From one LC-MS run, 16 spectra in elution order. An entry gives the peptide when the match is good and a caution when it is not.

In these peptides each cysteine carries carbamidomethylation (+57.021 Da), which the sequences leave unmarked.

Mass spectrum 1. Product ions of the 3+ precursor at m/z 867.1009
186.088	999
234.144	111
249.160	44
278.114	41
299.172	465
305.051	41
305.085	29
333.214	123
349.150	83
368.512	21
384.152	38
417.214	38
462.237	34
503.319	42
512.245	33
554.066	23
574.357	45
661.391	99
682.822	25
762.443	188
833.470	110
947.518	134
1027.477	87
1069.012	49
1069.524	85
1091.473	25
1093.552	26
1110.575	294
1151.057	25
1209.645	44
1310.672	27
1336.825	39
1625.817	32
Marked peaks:
- y2, 234.14
- y3, 333.21
- y5, 503.32
- y6, 574.36
- y7, 661.39
- y8, 762.44
- y9, 833.47
- y10, 947.52
- y11, 1110.58
- y12, 1209.65
- y13, 1310.67
- y16, 1625.82
- y21++, 1069.01
- b2, 186.09
- b3, 299.17
- b4, 462.24
- y11-NH3, 1093.55
- internal-YN, 278.11
- internal-YNA, 349.15
- internal-PN[Deamidated]GN, 384.15
- internal-PN[Deamidated]GNK, 512.25
Peptide: GQIYPN[Deamidated]GNKSNNTVYNATSAGIVSK picked at isotope +1, 0.65 or GQIYPNGN[Deamidated]KSNNTVYNATSAGIVSK picked at isotope +1, 0.15 or GQIYPNGNKSNNTVYNATSAGIVSK picked at isotope +2, 0.05
Deamidation and a 13C precursor both add about 1 Da.

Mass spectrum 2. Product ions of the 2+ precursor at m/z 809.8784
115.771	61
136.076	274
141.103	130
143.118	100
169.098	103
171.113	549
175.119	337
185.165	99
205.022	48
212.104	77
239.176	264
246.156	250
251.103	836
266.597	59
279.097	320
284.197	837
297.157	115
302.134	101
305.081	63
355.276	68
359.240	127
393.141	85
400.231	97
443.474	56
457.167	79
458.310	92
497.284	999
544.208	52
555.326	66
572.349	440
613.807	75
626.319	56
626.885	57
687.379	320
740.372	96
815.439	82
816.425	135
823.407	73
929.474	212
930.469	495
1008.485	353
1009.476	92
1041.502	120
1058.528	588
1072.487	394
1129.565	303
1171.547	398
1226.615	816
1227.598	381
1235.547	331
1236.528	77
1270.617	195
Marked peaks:
- y1, 175.12
- y2, 246.16
- y3, 359.24
- y4, 458.31
- y5, 572.35
- y6, 687.38
- y7, 816.43
- y8, 930.47
- y9, 1058.53
- y10, 1129.57
- y11, 1226.62
- y11++, 613.81
- b2, 279.10
- b3, 393.14
- y5-NH3, 555.33
- y9-NH3, 1041.50
- b5-NH3, 544.21
- a2, 251.10
- internal-PA-CO, 141.10
- internal-PA, 169.10
- internal-NP, 212.10
- internal-VLA, 284.20
- internal-PAQ, 297.16
- Y immonium, 136.08
Peptide: DYNPAQNEN[Deamidated]NVLAR, 0.95

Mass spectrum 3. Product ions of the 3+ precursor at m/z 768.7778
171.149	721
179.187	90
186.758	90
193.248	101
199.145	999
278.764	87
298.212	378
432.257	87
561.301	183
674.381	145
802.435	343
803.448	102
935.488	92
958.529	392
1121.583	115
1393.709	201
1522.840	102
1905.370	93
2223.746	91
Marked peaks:
- y4, 432.26
- y5, 561.30
- y6, 674.38
- y7, 802.44
- y9, 958.53
- y10, 1121.58
- y13, 1393.71
- b2, 199.15
- b3, 298.21
- a2, 171.15
Peptide: VVVIKEIKGSQYGVQLESAVR picked at isotope +2, 0.90

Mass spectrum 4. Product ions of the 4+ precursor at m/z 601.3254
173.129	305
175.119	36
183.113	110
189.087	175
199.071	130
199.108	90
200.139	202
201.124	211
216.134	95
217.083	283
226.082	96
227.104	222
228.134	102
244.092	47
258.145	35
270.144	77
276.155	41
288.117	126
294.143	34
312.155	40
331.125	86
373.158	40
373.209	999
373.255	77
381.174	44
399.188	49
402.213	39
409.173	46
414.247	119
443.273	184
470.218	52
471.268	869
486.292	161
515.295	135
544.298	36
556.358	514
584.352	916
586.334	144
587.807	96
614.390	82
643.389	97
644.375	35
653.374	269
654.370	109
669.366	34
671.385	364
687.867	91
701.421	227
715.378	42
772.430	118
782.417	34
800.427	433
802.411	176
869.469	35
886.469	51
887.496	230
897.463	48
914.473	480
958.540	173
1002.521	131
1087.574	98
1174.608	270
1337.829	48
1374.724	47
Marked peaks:
- y2, 276.16
- y3, 373.21
- y4, 486.29
- y5, 614.39
- y6, 701.42
- y7, 887.50
- y8, 958.54
- y9, 1087.57
- y9++, 544.30
- y10, 1174.61
- y10++, 587.81
- y12, 1374.72
- y12++, 687.87
- b4, 414.25
- b5, 471.27
- b6, 584.35
- b7, 671.39
- b8, 800.43
- b9, 914.47
- y2-H2O, 258.15
- b7-H2O, 653.37
- b8-H2O, 782.42
- a5, 443.27
- a6, 556.36
- a7, 643.39
- a8, 772.43
- a9, 886.47
- internal-LS-CO, 173.13
- internal-LS-H2O, 183.11
- internal-SE-CO, 189.09
- internal-SE-H2O, 199.07
- internal-PE-CO, 199.11
- internal-NL-CO, 200.14
- internal-LS, 201.12
- internal-SK, 216.13
- internal-SE, 217.08
- internal-EN-H2O, 226.08
- internal-PE, 227.10
- internal-NL, 228.13
- internal-EN, 244.09
- internal-SEA, 288.12
- internal-SEN, 331.13
- internal-WSK, 402.21
- internal-WSKI, 515.30
Peptide: RVSAGLSENLSLSEAWSKIPEK picked at isotope +1, 0.99

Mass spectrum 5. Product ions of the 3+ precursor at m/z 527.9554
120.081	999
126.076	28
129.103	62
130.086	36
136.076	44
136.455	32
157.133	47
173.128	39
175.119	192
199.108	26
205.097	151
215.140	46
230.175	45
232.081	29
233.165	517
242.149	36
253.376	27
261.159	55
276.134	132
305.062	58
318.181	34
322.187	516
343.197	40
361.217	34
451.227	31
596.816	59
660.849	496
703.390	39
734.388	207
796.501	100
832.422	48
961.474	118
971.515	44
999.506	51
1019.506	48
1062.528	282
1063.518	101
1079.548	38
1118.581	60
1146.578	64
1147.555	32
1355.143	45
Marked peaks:
- y1, 175.12
- y2, 322.19
- y3, 451.23
- y8, 1079.55
- y9++, 596.82
- y11++, 660.85
- y12++, 734.39
- b2, 261.16
- b3, 318.18
- y5-NH3, 703.39
- y6-NH3, 832.42
- y7-NH3, 961.47
- y8-NH3, 1062.53
- a2, 233.17
- internal-FG, 205.10
- internal-IT, 215.14
- internal-GAI, 242.15
- internal-FGA, 276.13
- internal-GAIT, 343.20
- F immonium, 120.08
Peptide: IFGAITEELREFR picked at isotope +1, 0.99

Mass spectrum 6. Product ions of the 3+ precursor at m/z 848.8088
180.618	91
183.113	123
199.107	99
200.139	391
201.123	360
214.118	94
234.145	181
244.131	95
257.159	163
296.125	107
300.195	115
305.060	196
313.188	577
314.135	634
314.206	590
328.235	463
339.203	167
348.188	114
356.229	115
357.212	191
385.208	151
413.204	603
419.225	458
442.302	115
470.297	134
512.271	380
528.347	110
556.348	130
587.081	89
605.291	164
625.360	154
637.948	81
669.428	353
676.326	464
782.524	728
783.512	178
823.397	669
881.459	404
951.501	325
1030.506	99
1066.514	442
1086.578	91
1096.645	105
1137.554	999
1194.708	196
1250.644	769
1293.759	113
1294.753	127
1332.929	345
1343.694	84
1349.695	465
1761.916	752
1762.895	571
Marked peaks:
- y2, 234.15
- y3, 348.19
- y4, 419.23
- y6, 605.29
- y7, 676.33
- y8, 823.40
- y9, 951.50
- y10, 1066.51
- y11, 1137.55
- y12, 1250.64
- y13, 1349.70
- y17, 1761.92
- y17++, 881.46
- b2, 200.14
- b3, 257.16
- b4, 356.23
- b6, 556.35
- b7, 669.43
- b8, 782.52
- b12, 1194.71
- b13, 1293.76
- b2-NH3, 183.11
- b4-NH3, 339.20
- a4, 328.24
- a6, 528.35
- internal-PT, 199.11
- internal-SL, 201.12
- internal-DK, 244.13
- internal-PTD-H2O, 296.13
- internal-PTD, 314.14
- internal-SLL, 314.21
- internal-GVSL, 357.21
- internal-PTDV, 413.20
- internal-PTDVV, 512.27
- internal-PTDVVI, 625.36
- b13 isotope, 1294.75
Peptide: AKGVSLLLPTDVVIADKFAADANSK picked at isotope +1, 0.99

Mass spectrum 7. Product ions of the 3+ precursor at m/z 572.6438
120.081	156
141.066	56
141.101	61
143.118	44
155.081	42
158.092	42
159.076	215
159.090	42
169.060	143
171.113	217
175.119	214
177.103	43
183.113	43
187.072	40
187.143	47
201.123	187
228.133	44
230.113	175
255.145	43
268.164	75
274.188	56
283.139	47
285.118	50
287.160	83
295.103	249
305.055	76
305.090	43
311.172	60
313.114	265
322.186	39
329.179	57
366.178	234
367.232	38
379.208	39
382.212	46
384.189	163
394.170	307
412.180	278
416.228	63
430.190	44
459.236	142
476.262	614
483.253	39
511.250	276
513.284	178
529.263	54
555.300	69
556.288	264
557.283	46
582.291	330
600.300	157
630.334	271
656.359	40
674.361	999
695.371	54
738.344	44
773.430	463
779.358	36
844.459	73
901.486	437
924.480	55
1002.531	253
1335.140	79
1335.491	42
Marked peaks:
- y1, 175.12
- y2, 322.19
- y3, 379.21
- y4, 476.26
- y5++, 287.16
- y6, 674.36
- y7, 773.43
- y8, 844.46
- y9, 901.49
- y10, 1002.53
- b2, 187.07
- b5, 430.19
- b7, 600.30
- y1-NH3, 158.09
- y4-NH3, 459.24
- y5-NH3, 556.29
- y6-H2O, 656.36
- b2-H2O, 169.06
- b4-H2O, 313.11
- b5-H2O, 412.18
- b7-H2O, 582.29
- b8-H2O, 695.37
- b11-H2O, 924.48
- a2, 159.08
- internal-VA-CO, 143.12
- internal-PG, 155.08
- internal-VA, 171.11
- internal-VT-H2O, 183.11
- internal-VT, 201.12
- internal-GAV, 228.13
- internal-TGA, 230.11
- internal-TGAV, 329.18
- F immonium, 120.08
Peptide: EGGSVAVLTGAVTPPGFR picked at isotope +1, 0.90 or EGGSVVALTGAVTPPGFR picked at isotope +1, 0.05
These differ by one swap of neighbours.

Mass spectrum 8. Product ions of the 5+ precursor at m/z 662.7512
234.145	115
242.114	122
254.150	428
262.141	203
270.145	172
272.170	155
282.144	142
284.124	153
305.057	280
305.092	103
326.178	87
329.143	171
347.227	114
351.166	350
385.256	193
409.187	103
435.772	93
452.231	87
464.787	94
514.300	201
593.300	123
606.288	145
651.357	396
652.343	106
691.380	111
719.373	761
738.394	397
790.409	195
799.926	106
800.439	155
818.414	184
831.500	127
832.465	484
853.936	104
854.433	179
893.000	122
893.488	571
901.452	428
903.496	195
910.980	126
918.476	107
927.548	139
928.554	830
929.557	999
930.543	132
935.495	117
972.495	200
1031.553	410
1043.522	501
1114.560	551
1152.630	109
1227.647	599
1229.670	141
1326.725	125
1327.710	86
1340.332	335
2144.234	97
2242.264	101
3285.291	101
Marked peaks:
- y2, 272.17
- y3, 385.26
- y4, 514.30
- y16++, 854.43
- y17++, 910.98
- b5, 606.29
- b6, 719.37
- b7, 832.47
- b8, 903.50
- b9, 1031.55
- a6, 691.38
Peptide: FTNKDIIAQIVSASIAGDM[Oxidation]ILASAYANELPR picked at isotope +1, 0.85

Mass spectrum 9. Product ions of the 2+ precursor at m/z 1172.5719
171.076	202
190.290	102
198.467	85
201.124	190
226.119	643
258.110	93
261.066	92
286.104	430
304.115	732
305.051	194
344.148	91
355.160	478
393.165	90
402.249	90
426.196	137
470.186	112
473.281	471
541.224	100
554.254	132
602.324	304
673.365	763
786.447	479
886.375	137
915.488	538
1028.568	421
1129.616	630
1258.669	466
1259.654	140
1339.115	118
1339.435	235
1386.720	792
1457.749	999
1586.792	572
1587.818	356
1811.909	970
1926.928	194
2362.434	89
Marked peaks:
- y3, 402.25
- y4, 473.28
- y5, 602.32
- y6, 673.37
- y7, 786.45
- y8, 915.49
- y9, 1028.57
- y10, 1129.62
- y11, 1258.67
- y12, 1386.72
- y13, 1457.75
- y14, 1586.79
- y16, 1811.91
- y17, 1926.93
- b3, 304.12
- b8, 886.38
- b2-H2O, 171.08
- b3-H2O, 286.10
- internal-PQ, 226.12
- internal-QE, 258.11
- internal-PQE, 355.16
- internal-PQEA, 426.20
- internal-DPQE, 470.19
- internal-PQEAQ, 554.25
Peptide: STDIDPQEAQETLEIAEANLR picked at isotope +1, 0.99

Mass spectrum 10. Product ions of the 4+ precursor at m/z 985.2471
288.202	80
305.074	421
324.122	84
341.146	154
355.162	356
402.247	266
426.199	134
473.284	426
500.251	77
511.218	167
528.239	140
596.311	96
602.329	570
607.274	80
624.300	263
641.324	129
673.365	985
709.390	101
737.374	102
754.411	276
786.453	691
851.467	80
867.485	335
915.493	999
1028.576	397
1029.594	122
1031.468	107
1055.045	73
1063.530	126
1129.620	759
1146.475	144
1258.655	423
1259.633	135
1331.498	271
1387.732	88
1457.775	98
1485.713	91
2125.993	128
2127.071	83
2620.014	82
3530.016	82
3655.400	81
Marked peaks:
- y2, 288.20
- y3, 402.25
- y4, 473.28
- y5, 602.33
- y6, 673.37
- y7, 786.45
- y8, 915.49
- y9, 1028.58
- y10, 1129.62
- y11, 1258.66
- y13, 1457.78
- b5, 528.24
- b6, 641.32
- b7, 754.41
- b8, 867.49
- b20++, 1063.53
- b5-NH3, 511.22
- b6-NH3, 624.30
- b7-NH3, 737.37
- a5, 500.25
- internal-DPQ, 341.15
- internal-PQE, 355.16
- internal-PQEA, 426.20
Peptide: IGNNEIIILGNDAEKSTDIDPQEAQETLEIAEANLR picked at isotope +1, 0.70 or IGNNEIIILGN[Deamidated]DAEKSTDIDPQEAQETLEIAEANLR, 0.10 or IGNNEIIILGNDAEKSTDIDPQ[Deamidated]EAQETLEIAEANLR, 0.05
Deamidation and a 13C precursor both add about 1 Da.

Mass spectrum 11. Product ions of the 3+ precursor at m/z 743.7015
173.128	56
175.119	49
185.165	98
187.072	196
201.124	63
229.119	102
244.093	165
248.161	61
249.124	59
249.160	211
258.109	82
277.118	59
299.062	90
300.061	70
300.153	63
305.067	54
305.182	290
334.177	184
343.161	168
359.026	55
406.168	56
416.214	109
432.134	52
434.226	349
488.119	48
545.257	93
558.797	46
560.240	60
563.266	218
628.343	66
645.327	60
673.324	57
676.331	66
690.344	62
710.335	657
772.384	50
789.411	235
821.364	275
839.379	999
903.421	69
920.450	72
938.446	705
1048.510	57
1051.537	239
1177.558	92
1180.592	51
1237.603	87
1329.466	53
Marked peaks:
- y2, 248.16
- y3, 305.18
- y4, 434.23
- y5, 563.27
- y6, 710.34
- y7, 839.38
- y8, 938.45
- y9, 1051.54
- y10, 1180.59
- y11, 1237.60
- b3, 334.18
- b6, 690.34
- b7, 789.41
- b8, 920.45
- b10, 1048.51
- b11, 1177.56
- y4-H2O, 416.21
- y5-H2O, 545.26
- y7-H2O, 821.36
- b6-NH3, 673.32
- b7-NH3, 772.38
- b8-NH3, 903.42
- a2, 249.16
- internal-GE, 187.07
- internal-EV-CO, 201.12
- internal-EV, 229.12
- internal-NE, 244.09
- internal-EF-CO, 249.12
- internal-AGE, 258.11
- internal-EF, 277.12
- internal-NEV, 343.16
Peptide: IYGLNEVMAGELVEFEEGTK picked at isotope +1, 0.99

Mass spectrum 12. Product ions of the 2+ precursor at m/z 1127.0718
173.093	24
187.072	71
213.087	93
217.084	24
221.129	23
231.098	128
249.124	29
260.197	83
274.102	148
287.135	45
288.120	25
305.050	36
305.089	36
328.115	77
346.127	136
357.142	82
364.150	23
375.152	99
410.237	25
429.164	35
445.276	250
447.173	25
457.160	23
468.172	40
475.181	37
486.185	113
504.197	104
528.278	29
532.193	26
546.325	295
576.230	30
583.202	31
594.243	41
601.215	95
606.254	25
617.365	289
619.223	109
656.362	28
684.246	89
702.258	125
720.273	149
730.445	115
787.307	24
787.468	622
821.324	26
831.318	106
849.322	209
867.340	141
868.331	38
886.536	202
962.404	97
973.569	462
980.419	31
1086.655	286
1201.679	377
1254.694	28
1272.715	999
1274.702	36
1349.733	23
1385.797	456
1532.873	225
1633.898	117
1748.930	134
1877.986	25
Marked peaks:
- y2, 260.20
- y4, 445.28
- y5, 546.33
- y6, 617.37
- y7, 730.45
- y8, 787.47
- y9, 886.54
- y10, 973.57
- y11, 1086.66
- y12, 1201.68
- y13, 1272.72
- y14, 1385.80
- y15, 1532.87
- y17, 1748.93
- y18, 1877.99
- b3, 274.10
- b4, 375.15
- b5, 504.20
- b7, 720.27
- b8, 867.34
- b9, 980.42
- y13-H2O, 1254.69
- b4-H2O, 357.14
- b5-H2O, 486.19
- b7-H2O, 702.26
- b8-H2O, 849.32
- b9-H2O, 962.40
- internal-AT, 173.09
- internal-GE, 187.07
- internal-ET-H2O, 213.09
- internal-ES, 217.08
- internal-ET, 231.10
- internal-TGQ, 287.14
- internal-GET, 288.12
- internal-EES-H2O, 328.12
- internal-EES, 346.13
- internal-ESF, 364.15
- internal-TEES, 447.17
Peptide: SGETEESFIADLSVGLATGQIK picked at isotope +1, 0.85 or SGETEDTFIADLAVGLSTGQIK picked at isotope +1, 0.10
The evidence is split between these peptides.

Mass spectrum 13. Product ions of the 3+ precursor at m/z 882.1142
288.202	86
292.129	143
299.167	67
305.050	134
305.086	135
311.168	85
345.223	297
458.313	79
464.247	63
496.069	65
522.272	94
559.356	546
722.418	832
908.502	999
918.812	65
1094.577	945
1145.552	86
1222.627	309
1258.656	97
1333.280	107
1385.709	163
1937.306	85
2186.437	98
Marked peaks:
- y2, 288.20
- y3, 345.22
- y4, 458.31
- y5, 559.36
- y6, 722.42
- y7, 908.50
- y8, 1094.58
- y9, 1222.63
- y10, 1385.71
- b13, 1145.55
- b14, 1258.66
- b7-H2O, 522.27
- internal-YQ, 292.13
Peptide: GGATGPVNIAYSGLYQWWYTIGLR picked at isotope +1, 0.70 or GGATGPVN[Deamidated]IAYSGLYQWWYTIGLR, 0.15
Deamidation and a 13C precursor both add about 1 Da.

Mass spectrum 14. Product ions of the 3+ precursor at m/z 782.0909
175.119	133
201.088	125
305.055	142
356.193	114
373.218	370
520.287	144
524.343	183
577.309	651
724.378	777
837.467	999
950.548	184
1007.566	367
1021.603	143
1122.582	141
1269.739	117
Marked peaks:
- y1, 175.12
- y3, 373.22
- y4, 520.29
- y5, 577.31
- y6, 724.38
- y7, 837.47
- y8, 950.55
- y9, 1007.57
- y3-NH3, 356.19
- internal-AE, 201.09
Peptide: VAVITPQELAEADGIIFGFPTR, 0.90

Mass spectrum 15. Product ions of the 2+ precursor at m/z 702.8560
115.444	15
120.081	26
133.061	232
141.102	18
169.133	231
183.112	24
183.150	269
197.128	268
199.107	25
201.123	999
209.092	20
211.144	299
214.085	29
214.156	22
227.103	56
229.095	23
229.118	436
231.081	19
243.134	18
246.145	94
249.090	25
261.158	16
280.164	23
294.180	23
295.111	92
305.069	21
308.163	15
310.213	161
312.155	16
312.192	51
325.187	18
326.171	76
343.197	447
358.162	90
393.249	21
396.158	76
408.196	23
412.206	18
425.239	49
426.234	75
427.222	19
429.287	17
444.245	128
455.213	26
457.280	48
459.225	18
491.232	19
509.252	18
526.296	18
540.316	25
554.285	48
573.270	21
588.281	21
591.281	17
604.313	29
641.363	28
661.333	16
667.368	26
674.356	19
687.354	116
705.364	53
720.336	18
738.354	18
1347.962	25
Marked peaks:
- y1, 133.06
- y2, 246.15
- y3, 343.20
- y4, 444.25
- y5, 591.28
- y6, 738.35
- b2, 229.12
- b3, 358.16
- b4, 455.21
- b5, 554.29
- b6, 667.37
- y3-H2O, 325.19
- y3-NH3, 326.17
- y4-H2O, 426.23
- y4-NH3, 427.22
- y5-H2O, 573.27
- y6-H2O, 720.34
- a2, 201.12
- internal-PV-CO, 169.13
- internal-PL-CO, 183.15
- internal-PV, 197.13
- internal-TP, 199.11
- internal-EP-H2O, 209.09
- internal-PL, 211.14
- internal-EP, 227.10
- internal-M[Oxidation]T-H2O, 231.08
- internal-LE, 243.13
- internal-M[Oxidation]T, 249.09
- internal-LF, 261.16
- internal-TPL-H2O, 294.18
- internal-FM[Oxidation], 295.11
- internal-PVL, 310.21
- internal-TPL, 312.19
- internal-FM[Oxidation]T, 396.16
- internal-LFM[Oxidation], 408.20
- internal-PVLF, 457.28
- internal-M[Oxidation]TPL, 459.23
- internal-PVLFM[Oxidation], 604.31
- internal-PVLFM[Oxidation]T, 705.36
- F immonium, 120.08
Peptide: DLEPVLFM[Oxidation]TPLN, 0.75 or DLEPVLYMTPLN, 0.25
The evidence is split between these peptides.

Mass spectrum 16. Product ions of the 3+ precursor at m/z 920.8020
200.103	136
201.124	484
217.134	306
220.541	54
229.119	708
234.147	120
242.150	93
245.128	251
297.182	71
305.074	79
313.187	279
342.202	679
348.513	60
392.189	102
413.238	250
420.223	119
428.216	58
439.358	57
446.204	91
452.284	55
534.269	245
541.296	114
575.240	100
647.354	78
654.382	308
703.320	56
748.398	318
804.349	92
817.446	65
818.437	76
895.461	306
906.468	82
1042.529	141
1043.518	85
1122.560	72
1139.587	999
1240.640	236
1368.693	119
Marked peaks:
- y2, 234.15
- y3, 420.22
- y4, 534.27
- y5, 647.35
- y6, 748.40
- y7, 895.46
- y8, 1042.53
- y9, 1139.59
- y10, 1240.64
- y12, 1368.69
- b2, 229.12
- b3, 342.20
- b4, 413.24
- b5, 541.30
- b6, 654.38
- b7, 817.45
- y9-NH3, 1122.56
- a2, 201.12
- internal-AQ, 200.10
- internal-PF-CO, 217.13
- internal-QL, 242.15
- internal-PF, 245.13
- internal-LAQ, 313.19
- internal-PSFN, 446.20
Peptide: DLLAQLYPSFNEGATPFFTLNWSK picked at isotope +1, 0.95

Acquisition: The protein sample was treated with trypsin for digestion. Spectra from Q Exactive HF, fragmentation method HCD.